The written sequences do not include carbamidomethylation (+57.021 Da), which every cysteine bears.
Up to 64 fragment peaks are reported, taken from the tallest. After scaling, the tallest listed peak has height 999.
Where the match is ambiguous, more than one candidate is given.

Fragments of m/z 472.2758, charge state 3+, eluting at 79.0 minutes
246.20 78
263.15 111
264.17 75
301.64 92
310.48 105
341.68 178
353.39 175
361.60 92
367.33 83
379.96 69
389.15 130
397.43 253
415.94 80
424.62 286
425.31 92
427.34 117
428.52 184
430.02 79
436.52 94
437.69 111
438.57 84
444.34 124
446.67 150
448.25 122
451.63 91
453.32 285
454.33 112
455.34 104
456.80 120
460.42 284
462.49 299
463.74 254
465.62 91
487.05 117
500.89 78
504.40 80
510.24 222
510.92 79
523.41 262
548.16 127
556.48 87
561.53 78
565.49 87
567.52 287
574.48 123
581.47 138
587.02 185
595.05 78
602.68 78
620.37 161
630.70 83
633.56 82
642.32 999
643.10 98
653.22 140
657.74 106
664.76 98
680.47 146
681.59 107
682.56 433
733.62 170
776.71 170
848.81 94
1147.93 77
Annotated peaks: 367.33 b7^2 | 397.43 y3 | 415.94 b8-18^2 | 444.34 b9-18^2 | 453.32 b9^2 | 500.89 b10-18^2 | 523.41 b5 | 565.49 b11-18^2 | 567.52 y5 | 574.48 b11^2 | 633.56 b12-18^2 | 642.32 b12^2 | 682.56 y6 | 733.62 b7 | 1147.93 b11
Best match: K(+8)AVDTPIDGIEK(+8)L
Confidence in the match: confident
Molecular formula: C50[13C]12H107N11[15N]4O21
Monoisotopic mass: 1413.8050 Da
Mass error: +0.4 ppm
Intensity explained: 35%
Bonds covered: 7 of 12
Source protein: Uncharacterized protein (NWMN_0115, A0A0H3K6D1)
Protein positions: 158-170
Protein's organism: Staphylococcus aureus
Order not shown by the fragments: K1-T5, P6-I7

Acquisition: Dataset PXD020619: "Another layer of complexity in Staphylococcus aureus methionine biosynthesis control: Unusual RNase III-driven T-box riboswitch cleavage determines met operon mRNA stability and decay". Biological source: Staphylococcus aureus subsp. aureus str. Newman. Digestion: trypsin. MS/MS fragmentation: CID. MS2 resolution: low (0.5 m/z tolerance).